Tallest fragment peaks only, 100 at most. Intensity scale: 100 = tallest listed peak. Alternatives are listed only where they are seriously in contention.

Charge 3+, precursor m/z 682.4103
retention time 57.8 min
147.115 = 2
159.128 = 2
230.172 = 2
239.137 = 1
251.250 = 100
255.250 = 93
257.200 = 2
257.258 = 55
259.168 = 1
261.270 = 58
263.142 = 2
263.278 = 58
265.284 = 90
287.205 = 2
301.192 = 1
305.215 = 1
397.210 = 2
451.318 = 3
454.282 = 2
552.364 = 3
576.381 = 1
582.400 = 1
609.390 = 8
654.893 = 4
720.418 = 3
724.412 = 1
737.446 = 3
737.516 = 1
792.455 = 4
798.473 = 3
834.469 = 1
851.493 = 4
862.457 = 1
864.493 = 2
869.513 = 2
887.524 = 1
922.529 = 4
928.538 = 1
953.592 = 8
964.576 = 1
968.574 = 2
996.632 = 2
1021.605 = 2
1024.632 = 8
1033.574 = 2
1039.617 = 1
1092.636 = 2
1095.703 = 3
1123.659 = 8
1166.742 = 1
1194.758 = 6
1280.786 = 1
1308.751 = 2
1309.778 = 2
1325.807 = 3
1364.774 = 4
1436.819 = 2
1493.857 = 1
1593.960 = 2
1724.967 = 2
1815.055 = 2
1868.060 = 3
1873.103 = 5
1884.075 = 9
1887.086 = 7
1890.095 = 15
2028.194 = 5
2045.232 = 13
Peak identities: 2045.232 precursor; 953.592 b3; 1024.632 b4; 609.390 y3; 922.529 y6; 654.893 b7(2+); 851.493 y5; 737.446 y4; 451.318 y1; 552.364 y2; 720.418 y4-NH3; 1021.605 y7; 1436.819 b8; 1092.636 y8; 996.632 a4; 305.215 cleaved tag; 1493.857 b9; 737.516 b1; 834.469 y5-NH3
Hits:
* [+304.2071]-K[+304.2071]TDAVANQGTK[+304.2071] - probable
Modifications: a TMTpro tag on the N-terminus, a TMTpro tag on K1 and a TMTpro tag on K11 | Elemental formula: C70[13C]21H156N18[15N]6O27 | Monoisotopic mass: 2044.2098 Da | Explained intensity: 11% | Bonds covered: 9 of 10 | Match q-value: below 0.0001 | Order not shown by the fragments: T2-D3

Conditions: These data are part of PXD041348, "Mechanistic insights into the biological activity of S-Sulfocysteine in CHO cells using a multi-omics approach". The sample material stems from Cricetulus griseus. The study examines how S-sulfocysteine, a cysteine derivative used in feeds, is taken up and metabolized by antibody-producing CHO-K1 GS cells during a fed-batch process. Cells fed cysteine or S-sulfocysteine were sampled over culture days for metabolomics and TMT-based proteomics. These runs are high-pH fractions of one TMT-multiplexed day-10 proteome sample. Sample conditions: run type: fraction series; strain: CHO-K1 GS; material: cells; extract: tryptic peptides, high pH reversed-phase fraction; fraction: fraction 3. Digestion: trypsin. Instrument = timsTOF Pro.